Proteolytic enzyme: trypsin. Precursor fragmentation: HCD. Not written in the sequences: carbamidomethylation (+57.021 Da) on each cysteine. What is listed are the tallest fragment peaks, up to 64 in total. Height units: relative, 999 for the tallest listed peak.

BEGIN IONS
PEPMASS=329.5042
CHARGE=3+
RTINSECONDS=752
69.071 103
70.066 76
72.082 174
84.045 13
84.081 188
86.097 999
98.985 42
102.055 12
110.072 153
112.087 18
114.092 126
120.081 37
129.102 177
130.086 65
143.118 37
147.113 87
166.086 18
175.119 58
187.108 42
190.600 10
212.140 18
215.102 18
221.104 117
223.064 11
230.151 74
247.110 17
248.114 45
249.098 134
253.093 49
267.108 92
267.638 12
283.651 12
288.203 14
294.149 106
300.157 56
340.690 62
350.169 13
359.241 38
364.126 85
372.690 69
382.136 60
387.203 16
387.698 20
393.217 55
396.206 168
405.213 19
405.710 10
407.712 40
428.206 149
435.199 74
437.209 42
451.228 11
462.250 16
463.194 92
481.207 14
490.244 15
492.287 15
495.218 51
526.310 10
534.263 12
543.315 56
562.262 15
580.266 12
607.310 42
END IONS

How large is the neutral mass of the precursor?
985.491 Da, found by subtracting 1.00728 from the m/z and multiplying the difference by 3.

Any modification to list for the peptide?
Yes, the peptide bears oxidation on M7.

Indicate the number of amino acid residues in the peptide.
The peptide has 8 residues.

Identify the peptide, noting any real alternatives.
  IEHDVVM[Oxidation]K (prob. 99%)

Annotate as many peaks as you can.
72.082 Imm-V
84.045 Imm-E-H2O
84.081 Imm-K-NH3
86.097 Imm-L/I
102.055 Imm-E
110.072 Imm-H
129.102 y_1-H2O
130.086 y_1-NH3
147.113 y_1
187.108 internal DV-CO
190.600 b_3++
215.102 internal DV
230.151 y_2-CH4SO
247.110 internal VM[Oxidation]
248.114 b_4++
249.098 internal EH-H2O
253.093 internal HD
267.108 internal EH
294.149 y_2
340.690 y_6-CH4SO++
364.126 internal EHD-H2O
372.690 y_6++
382.136 internal EHD
393.217 y_3
405.213 y_7-CH4SO++
428.206 y_7-H2O++
437.209 y_7++
451.228 internal HDVV
481.207 internal EHDV
492.287 y_4
495.218 b_4
543.315 y_5-CH4SO
607.310 y_5

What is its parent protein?
Leydig cell tumor 10 kDa protein homolog (C19orf53, Q9UNZ5), residues 61 to 68.

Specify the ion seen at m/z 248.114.
m/z 248.114 corresponds to b_4++, i.e. the first 4 residues (IEHD), charge 2+.

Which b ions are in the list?
b3 and b4.

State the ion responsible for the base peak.
The ion Imm-L/I gives the peak at m/z 86.097; it corresponds to the immonium ion of leucine or isoleucine.